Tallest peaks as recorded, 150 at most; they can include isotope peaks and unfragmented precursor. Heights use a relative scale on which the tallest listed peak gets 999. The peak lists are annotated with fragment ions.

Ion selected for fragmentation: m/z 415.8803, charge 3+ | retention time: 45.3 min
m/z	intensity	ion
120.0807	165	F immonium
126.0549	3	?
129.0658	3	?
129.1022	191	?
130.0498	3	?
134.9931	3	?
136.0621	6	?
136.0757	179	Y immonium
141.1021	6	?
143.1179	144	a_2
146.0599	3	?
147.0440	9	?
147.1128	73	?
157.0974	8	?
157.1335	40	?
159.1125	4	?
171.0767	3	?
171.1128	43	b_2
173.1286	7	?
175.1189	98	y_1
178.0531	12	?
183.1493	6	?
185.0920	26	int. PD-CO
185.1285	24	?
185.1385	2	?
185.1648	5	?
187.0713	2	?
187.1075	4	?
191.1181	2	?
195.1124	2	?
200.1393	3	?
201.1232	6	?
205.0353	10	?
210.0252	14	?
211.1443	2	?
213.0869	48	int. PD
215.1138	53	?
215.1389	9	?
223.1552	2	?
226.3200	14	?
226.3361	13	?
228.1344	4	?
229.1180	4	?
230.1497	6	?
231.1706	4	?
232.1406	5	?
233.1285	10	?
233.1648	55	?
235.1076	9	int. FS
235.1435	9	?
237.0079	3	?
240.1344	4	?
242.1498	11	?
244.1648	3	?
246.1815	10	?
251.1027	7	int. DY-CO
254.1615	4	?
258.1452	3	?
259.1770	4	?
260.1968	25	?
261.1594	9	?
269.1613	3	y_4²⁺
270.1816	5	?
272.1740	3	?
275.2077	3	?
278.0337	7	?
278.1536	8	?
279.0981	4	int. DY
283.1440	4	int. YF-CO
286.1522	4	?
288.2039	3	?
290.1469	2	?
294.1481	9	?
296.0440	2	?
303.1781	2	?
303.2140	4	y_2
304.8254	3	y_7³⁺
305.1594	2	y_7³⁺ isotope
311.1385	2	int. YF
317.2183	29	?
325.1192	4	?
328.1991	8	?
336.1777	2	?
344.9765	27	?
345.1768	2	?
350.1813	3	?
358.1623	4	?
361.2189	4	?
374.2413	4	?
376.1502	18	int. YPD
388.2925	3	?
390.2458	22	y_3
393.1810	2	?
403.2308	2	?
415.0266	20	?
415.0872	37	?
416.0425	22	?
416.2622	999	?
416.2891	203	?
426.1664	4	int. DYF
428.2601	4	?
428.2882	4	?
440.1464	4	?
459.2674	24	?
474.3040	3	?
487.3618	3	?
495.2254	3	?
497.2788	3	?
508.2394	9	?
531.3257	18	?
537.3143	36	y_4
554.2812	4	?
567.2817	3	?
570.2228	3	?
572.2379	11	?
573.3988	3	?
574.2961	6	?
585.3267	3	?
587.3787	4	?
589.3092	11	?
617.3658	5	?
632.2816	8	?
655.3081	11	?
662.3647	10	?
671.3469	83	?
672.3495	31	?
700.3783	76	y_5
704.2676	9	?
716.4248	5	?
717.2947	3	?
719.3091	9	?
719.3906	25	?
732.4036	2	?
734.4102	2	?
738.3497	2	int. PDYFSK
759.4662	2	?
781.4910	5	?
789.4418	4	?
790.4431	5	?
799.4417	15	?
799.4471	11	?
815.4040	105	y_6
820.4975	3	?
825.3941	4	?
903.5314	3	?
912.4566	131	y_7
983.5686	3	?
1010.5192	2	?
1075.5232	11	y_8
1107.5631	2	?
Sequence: AVYPDYFSKR (prob. 99%)
PTMs: none
Molecular formula: C59H84N14O16
Matched intensity: 31%
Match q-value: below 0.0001
Source protein: NADH dehydrogenase [ubiquinone] 1 beta subcomplex subunit 9 (Ndufb9, B5DER0)
Residues: 113-122
Protein's organism: Rattus norvegicus
Order not shown by the fragments: A1-V2

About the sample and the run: Source species: Rattus norvegicus. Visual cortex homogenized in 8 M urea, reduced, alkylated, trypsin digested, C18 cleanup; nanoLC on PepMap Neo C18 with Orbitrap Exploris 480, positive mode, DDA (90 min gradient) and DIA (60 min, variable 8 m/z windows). The peptides result from digestion with trypsin. Mass spectrometer: Orbitrap Exploris 480.